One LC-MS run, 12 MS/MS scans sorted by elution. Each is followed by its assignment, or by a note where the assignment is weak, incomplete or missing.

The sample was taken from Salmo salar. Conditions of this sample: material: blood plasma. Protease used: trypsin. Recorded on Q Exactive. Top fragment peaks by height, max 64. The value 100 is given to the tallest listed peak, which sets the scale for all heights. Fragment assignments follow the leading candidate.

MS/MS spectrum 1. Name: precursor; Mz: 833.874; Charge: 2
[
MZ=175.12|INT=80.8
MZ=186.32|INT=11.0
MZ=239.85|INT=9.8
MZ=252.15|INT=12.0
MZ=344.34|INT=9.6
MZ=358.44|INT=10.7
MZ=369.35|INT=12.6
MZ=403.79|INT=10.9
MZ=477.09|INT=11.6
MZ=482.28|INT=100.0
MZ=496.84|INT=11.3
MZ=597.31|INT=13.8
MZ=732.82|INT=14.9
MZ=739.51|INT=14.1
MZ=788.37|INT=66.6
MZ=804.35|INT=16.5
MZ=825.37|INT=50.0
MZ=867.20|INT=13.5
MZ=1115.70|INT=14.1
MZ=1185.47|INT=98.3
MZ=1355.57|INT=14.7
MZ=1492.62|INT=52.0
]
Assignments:
  175.12 y(1) +R
  482.28 y(4) +AVH
  597.31 y(5) +D
  1185.47 b(11)
  1355.57 b(13) +AV
  1492.62 b(14) +H
  825.37 precursor-NH3²⁺
Matches:
#1 AAGLSAC[Carbamidomethyl]C[Carbamidomethyl]KEDAVHR with a sodium ion in place of a proton (+21.982 Da); the site is not settled [40%]

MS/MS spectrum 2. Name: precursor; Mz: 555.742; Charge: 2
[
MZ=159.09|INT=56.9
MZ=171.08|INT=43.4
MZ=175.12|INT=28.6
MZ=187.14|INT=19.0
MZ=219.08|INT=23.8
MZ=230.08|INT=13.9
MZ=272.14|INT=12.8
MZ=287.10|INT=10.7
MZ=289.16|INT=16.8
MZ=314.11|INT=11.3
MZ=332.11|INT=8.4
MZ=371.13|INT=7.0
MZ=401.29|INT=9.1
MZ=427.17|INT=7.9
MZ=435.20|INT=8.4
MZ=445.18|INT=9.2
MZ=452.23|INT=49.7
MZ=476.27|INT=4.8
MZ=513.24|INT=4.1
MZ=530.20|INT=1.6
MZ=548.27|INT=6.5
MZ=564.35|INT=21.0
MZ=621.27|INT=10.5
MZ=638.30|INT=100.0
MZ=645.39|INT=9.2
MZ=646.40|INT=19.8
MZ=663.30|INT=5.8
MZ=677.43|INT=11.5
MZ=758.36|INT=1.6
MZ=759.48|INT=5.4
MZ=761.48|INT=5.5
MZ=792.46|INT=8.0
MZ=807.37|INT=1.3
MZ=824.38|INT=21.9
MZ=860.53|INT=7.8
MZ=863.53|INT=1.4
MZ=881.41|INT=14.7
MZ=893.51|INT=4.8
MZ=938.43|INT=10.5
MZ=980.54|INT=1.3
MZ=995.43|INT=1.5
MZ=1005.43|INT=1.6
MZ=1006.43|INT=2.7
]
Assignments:
  175.12 y(1) +R
  289.16 y(2) +N
  452.23 y(3) +Y
  638.30 y(4) +W
  824.38 y(5) +W
  881.41 y(6) +G
  938.43 y(7) +G
  230.08 b(3) +DGG
  287.10 b(4) +G
  272.14 y(2)-NH3
  435.20 y(3)-NH3
  621.27 y(4)-NH3
  159.09 imm(W)
Matches:
#1 DGGGWWYNR [99%]

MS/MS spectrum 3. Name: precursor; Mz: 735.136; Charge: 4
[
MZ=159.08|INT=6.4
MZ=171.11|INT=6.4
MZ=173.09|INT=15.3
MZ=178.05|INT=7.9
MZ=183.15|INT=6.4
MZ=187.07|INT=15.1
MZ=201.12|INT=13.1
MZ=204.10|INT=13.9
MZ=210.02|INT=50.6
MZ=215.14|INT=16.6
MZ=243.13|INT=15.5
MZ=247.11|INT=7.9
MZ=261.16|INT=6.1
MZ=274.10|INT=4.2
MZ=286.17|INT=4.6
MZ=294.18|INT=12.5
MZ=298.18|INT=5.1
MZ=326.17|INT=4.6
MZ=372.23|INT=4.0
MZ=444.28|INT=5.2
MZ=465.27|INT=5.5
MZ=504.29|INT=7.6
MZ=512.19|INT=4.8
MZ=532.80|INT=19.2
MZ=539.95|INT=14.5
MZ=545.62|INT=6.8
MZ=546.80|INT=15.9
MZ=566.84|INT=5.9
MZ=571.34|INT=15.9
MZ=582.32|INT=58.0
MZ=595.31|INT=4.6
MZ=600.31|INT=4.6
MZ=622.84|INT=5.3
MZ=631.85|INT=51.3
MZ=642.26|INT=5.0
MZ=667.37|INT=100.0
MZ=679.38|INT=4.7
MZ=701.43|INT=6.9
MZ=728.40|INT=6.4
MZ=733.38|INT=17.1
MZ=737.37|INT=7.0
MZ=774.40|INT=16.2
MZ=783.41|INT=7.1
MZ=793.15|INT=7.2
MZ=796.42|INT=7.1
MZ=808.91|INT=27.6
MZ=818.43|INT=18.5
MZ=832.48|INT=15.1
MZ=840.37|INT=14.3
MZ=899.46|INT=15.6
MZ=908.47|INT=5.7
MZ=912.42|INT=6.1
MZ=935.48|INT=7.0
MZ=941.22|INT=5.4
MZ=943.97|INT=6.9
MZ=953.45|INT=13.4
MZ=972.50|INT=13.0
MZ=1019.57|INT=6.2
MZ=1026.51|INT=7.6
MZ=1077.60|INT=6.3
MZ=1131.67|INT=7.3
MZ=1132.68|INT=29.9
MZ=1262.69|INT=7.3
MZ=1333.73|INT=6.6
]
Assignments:
  294.18 y(2) +FK
  1132.68 y(10)
  566.84 y(10)²⁺
  728.40 y(13)²⁺ +HAD
  159.08 b(2) +SA
  274.10 b(3) +D
  840.37 b(8)
  953.45 b(9) +I
Matches:
#1 SADMQHLGILGPM[Oxidation]IHADIGDKVNIVFK selected as M+2 [80%]

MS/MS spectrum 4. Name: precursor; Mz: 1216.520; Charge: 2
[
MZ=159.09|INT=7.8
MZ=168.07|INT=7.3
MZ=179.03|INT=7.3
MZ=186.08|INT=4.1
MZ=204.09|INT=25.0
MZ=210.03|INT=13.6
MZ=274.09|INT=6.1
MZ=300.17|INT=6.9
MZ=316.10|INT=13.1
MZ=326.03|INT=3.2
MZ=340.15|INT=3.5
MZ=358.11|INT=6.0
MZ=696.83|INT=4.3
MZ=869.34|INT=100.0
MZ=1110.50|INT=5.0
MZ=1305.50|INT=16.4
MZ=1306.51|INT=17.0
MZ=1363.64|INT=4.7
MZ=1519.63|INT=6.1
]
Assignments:
  869.34 y(7)
  1305.50 y(11)
  300.17 b(2) +LW
  159.09 imm(W)
Matches:
#1 LWWDNPTNVGTYDPGC[Carbamidomethyl]GC[Carbamidomethyl]YR selected as M+1 [60%]

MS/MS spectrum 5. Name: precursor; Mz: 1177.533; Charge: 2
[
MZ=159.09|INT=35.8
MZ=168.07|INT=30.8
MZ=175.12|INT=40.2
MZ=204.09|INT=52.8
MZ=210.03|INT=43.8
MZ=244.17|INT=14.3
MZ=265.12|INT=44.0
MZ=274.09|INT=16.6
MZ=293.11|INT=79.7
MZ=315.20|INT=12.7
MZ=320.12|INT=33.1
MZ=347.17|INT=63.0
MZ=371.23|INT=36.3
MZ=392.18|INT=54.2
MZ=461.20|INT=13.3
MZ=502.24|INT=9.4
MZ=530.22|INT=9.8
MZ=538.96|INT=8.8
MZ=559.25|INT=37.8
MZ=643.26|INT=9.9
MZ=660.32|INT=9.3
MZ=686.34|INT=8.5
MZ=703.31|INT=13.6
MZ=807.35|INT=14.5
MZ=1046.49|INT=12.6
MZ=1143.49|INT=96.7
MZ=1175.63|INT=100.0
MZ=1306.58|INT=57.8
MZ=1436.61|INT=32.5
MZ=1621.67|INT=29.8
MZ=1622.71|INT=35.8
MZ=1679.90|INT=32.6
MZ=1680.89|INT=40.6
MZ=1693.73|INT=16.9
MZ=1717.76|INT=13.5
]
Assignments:
  175.12 y(1) +R
  347.17 y(3) +GD
  559.25 y(5) +PD
  703.31 y(7) +GS
  1143.49 y(11)
  1306.58 y(12) +Y
  1621.67 y(14) +WE
  320.12 b(3) +FDG
  1046.49 b(9)
  530.22 b(5)-NH3
  159.09 imm(W)
Matches:
#1 FDGLNLAWEYPTQNGSPDGDR selected as M+2 [90%]

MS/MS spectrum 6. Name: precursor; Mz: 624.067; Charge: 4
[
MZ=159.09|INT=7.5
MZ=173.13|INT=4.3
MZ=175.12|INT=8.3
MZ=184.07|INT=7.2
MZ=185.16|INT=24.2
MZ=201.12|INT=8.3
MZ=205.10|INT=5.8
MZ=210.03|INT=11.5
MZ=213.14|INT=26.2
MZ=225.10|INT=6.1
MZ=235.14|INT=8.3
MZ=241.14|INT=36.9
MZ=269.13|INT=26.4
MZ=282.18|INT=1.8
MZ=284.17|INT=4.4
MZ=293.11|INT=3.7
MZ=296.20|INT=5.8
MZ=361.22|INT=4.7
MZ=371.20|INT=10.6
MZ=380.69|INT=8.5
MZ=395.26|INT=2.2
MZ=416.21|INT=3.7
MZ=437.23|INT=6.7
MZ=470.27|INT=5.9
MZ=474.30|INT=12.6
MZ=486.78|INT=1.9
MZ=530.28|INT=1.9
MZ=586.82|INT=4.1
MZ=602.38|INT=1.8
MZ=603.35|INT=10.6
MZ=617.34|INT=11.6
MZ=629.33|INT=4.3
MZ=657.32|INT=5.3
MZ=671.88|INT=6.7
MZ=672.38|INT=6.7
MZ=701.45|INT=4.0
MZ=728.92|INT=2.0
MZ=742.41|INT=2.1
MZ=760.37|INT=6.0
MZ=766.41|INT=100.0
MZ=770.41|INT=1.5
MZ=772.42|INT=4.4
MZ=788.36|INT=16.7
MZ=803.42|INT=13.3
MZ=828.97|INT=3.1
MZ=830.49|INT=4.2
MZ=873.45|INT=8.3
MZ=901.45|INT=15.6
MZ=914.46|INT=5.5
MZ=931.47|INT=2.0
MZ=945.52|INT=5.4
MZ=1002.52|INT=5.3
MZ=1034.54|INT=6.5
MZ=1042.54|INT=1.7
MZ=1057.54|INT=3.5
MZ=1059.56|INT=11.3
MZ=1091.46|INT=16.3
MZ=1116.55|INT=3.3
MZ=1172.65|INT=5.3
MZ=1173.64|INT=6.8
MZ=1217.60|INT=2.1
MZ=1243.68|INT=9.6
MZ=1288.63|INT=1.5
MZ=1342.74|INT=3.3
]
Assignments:
  284.17 y(2) +HK
  371.20 y(3) +S
  470.27 y(4) +V
  617.34 y(5) +F
  803.42 y(6) +W
  931.47 y(7) +Q
  1002.52 y(8) +A
  1116.55 y(9) +N
  1217.60 y(10) +T
  1288.63 y(11) +A
  416.21 b(4)
  788.36 b(6) +WW
  901.45 b(7) +I
  1057.54 b(9) +VG
  914.46 y(7)-NH3
  629.33 b(11)-H2O²⁺
  760.37 a(6)
  873.45 a(7)
  159.09 imm(W)
Matches:
#1 MAGRWWIVGFATNAQWFVSHK selected as M+1 [99%]

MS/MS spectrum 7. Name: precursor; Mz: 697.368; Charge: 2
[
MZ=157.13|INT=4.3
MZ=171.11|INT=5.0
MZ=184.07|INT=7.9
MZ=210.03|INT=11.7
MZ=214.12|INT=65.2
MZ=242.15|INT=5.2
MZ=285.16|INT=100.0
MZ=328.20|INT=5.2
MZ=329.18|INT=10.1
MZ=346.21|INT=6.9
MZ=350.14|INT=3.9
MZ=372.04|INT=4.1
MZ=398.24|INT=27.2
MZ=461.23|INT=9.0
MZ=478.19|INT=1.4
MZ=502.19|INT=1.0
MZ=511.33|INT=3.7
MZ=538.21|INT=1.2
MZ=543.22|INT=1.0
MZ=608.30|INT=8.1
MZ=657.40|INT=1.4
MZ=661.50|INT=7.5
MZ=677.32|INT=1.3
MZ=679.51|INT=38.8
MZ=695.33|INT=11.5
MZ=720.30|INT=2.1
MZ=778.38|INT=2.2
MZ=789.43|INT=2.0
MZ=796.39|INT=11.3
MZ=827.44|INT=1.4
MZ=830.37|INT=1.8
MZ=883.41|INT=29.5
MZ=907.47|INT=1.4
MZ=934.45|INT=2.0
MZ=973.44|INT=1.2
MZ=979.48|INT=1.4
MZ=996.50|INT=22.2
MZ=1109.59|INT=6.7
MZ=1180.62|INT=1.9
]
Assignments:
  346.21 y(3) +QAK
  461.23 y(4) +D
  608.30 y(5) +F
  695.33 y(6) +S
  796.39 y(7) +T
  883.41 y(8) +S
  996.50 y(9) +L
  1109.59 y(10) +I
  1180.62 y(11) +A
  214.12 b(2) +[Carbamyl]-AV
  285.16 b(3) +A
  398.24 b(4) +I
  511.33 b(5) +L
  328.20 y(3)-H2O
  329.18 y(3)-NH3
  677.32 y(6)-H2O
  979.48 y(9)-NH3
  171.11 VA internal
  350.14 SFD internal
Matches:
#1 [Carbamyl]-AVAILSTSFDQAK [90%]

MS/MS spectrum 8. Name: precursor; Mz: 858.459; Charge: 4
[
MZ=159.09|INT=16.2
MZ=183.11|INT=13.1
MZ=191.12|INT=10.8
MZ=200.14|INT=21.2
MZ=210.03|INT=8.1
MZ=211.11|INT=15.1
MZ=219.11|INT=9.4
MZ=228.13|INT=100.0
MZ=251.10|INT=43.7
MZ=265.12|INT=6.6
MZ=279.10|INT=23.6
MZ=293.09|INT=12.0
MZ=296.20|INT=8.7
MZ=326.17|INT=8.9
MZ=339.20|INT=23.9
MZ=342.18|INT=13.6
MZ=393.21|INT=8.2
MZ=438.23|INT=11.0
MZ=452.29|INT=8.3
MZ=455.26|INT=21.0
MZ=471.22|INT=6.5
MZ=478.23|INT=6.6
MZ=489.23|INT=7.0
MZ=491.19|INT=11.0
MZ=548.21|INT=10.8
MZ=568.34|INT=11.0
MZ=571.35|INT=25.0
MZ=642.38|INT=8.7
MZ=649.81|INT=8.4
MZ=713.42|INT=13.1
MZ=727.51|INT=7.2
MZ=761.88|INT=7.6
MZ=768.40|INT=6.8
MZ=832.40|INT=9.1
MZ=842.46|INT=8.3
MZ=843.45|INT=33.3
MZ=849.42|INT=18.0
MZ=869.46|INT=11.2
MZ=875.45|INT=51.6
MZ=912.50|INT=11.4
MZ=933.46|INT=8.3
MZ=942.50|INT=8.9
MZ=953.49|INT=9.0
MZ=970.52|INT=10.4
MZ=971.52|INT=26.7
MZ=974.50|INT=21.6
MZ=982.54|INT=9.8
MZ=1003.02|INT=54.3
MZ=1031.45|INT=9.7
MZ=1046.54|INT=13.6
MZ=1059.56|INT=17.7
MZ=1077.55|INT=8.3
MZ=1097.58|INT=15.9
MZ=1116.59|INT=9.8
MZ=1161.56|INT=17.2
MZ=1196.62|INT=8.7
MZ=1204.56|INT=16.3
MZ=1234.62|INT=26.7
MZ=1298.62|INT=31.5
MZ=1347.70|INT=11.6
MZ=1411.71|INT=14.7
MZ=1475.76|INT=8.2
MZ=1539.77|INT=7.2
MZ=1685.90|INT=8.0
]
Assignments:
  571.35 y(5)
  642.38 y(6) +A
  713.42 y(7) +A
  842.46 y(8) +E
  970.52 y(9) +Q
  279.10 b(2) +DY
  953.49 y(9)-NH3
  251.10 a(2)
Matches:
#1 DYIEELQGN[Deamidated]PKFLSAVKIGSGLVQEAAPLVDK selected as M+1 [35%]
#2 DYIEELQ[Deamidated]GNPKFLSAVKIGSGLVQEAAPLVDK selected as M+1 [10%]
#3 DYIEELQGNPKFLSAVKIGSGLVQ[Deamidated]EAAPLVDK selected as M+1 [5%]
#4 DYIEELQGNPKFLSAVKIGSGLVQEAAPLVDK selected as M+2 [5%]

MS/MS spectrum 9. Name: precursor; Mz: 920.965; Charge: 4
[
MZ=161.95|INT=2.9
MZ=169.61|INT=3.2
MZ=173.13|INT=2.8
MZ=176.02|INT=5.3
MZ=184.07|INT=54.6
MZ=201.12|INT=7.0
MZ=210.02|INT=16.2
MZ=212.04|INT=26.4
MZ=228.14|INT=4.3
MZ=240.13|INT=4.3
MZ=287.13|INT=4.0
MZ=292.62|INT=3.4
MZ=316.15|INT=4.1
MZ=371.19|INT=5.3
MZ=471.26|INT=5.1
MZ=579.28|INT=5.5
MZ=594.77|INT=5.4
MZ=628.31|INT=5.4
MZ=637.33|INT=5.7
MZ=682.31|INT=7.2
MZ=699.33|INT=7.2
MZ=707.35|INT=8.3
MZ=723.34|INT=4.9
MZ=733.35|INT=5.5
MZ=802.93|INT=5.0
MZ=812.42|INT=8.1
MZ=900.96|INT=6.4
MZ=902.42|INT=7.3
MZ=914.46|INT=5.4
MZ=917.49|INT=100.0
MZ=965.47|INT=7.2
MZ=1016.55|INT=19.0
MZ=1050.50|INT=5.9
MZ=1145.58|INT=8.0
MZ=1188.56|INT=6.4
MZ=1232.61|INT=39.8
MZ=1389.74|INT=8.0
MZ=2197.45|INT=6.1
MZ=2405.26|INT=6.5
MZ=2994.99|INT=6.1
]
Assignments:
  579.28 y(5)
  707.35 y(6) +Q
  917.49 y(8) +PL
  1016.55 y(9) +V
  1145.58 y(10) +E
  1232.61 y(11) +S
  900.96 y(17)²⁺
  371.19 b(3) +QEL
  699.33 b(6) +QEA
  812.42 b(7) +L
  1188.56 b(11)
  682.31 b(6)-NH3
  173.13 SL-CO internal
  201.12 SL internal
  228.14 QV internal
  316.15 N[Deamidated]LS internal
Matches:
#1 QELQEALTSMGLGSLFSSPN[Deamidated]LSGVSEVPLQVSSMR selected as M+1 [50%]
#2 QELQEALTSMGLGSLFSSPNLSGVSEVPLQVSSMR selected as M+2 [35%]

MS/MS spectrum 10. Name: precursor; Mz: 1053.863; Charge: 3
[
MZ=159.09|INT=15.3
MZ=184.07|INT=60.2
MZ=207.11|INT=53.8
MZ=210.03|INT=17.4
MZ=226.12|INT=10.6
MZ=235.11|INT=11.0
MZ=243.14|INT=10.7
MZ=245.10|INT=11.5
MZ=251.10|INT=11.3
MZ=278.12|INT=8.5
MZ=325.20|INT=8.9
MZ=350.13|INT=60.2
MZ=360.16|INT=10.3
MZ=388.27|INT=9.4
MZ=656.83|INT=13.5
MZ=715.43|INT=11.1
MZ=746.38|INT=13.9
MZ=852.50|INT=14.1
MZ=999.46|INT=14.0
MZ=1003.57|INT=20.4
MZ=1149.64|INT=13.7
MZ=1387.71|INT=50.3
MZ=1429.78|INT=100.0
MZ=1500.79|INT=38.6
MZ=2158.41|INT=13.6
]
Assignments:
  715.43 y(6)
  852.50 y(7) +H
  1387.71 y(12)
  1500.79 y(13) +I
  1149.64 y(20)²⁺
  235.11 b(2) +SF
  350.13 b(3) +D
  207.11 a(2)
  243.14 NK internal
  278.12 YN internal
Matches:
#1 SFDYNAYVDEVNKIIAEYTAHVNELIK selected as M+1 [85%]

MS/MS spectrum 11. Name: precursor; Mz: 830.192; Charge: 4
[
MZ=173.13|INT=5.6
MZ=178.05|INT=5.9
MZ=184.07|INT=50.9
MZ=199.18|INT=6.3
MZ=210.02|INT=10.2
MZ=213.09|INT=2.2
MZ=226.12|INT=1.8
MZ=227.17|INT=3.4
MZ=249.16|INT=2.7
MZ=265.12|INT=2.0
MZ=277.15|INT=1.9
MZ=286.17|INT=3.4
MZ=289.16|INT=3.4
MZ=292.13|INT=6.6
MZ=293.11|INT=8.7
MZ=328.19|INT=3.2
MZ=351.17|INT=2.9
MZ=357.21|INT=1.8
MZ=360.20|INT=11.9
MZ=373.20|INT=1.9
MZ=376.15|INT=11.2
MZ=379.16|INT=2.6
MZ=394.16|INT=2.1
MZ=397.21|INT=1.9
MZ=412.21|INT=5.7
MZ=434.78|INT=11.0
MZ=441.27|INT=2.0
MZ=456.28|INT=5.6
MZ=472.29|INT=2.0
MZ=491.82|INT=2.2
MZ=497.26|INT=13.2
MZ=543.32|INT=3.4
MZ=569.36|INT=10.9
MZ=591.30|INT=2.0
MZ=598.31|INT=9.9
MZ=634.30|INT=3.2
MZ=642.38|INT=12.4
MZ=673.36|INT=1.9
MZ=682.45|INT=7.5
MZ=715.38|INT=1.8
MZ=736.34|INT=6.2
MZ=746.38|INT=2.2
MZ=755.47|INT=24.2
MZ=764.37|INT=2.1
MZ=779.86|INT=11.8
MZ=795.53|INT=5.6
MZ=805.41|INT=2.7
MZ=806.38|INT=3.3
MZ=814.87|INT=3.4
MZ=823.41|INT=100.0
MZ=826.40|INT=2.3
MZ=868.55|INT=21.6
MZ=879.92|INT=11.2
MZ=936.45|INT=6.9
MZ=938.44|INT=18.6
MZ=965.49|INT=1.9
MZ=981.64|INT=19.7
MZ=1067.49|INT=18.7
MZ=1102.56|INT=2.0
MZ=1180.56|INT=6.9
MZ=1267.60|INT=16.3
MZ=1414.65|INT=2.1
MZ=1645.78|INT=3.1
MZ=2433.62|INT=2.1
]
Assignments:
  289.16 y(2) +NR
  543.32 b(5)
  642.38 b(6) +V
  755.47 b(7) +L
  868.55 b(8) +L
  434.78 b(8)²⁺
  981.64 b(9) +L
  412.21 b(4)-H2O
Matches:
#1 SVKDLVLLLFETALLSSGFTLDDPQTHSNR selected as M+1 [30%]
#2 SVKDLVILLFETALLSSGFTLDDPQTHSNR selected as M+1 [30%]

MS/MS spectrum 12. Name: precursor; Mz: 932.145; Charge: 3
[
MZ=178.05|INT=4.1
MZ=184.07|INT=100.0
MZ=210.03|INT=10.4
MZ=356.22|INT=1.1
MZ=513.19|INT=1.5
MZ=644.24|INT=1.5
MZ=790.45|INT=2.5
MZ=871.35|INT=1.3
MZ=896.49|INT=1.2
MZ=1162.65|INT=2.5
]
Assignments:
  790.45 y(8)
  1162.65 y(12)
  513.19 b(5)
  644.24 b(6) +M
  871.35 b(8) +NI
Matches:
#1 AN[Ammonia-loss]TENMNIFFSPLGIATSLAMLSLGAK [15%]
#2 ANTEN[Ammonia-loss]MNIFFSPLGIATSLAMLSLGAK [15%]